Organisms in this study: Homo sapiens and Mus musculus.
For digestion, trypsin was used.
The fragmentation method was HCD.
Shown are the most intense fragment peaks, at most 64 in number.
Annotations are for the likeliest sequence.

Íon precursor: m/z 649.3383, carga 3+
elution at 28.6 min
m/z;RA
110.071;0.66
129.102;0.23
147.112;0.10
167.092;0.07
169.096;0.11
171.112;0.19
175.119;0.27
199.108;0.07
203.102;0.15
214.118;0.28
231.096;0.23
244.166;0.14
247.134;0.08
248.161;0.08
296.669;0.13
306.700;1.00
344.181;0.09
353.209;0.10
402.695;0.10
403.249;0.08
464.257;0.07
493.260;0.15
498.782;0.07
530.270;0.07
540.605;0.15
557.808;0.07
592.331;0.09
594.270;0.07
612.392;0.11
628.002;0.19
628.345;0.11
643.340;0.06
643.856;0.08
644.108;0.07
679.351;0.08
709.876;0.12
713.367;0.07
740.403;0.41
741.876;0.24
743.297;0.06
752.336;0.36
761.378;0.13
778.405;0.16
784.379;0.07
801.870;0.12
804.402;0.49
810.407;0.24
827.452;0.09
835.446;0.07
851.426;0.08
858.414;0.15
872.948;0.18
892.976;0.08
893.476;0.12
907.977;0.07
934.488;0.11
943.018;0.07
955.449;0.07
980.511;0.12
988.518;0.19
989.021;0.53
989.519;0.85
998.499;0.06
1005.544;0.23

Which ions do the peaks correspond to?
Imm-H at 110.07, y1 at 175.12, b2 at 214.12, b4 at 464.26, y6-CH4SO at 530.27, y17(3+) at 540.61, y6 at 594.27, prec-CH4SO(3+) at 628.00, prec-H2O(3+) at 643.34, y16-CH4SO(2+) at 709.88, y15(2+) at 713.37, y8-CH4SO at 740.40, y16(2+) at 741.88, y17-CH4SO(2+) at 778.41, y8 at 804.40, y17(2+) at 810.41, b9 at 835.45, y10-CH4SO at 934.49, b11-NH3 at 988.52, b11 at 1005.54

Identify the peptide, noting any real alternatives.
{"VNIHGGAVSLGHPIGM(+15.99)SGAR": "near certain, 99%"}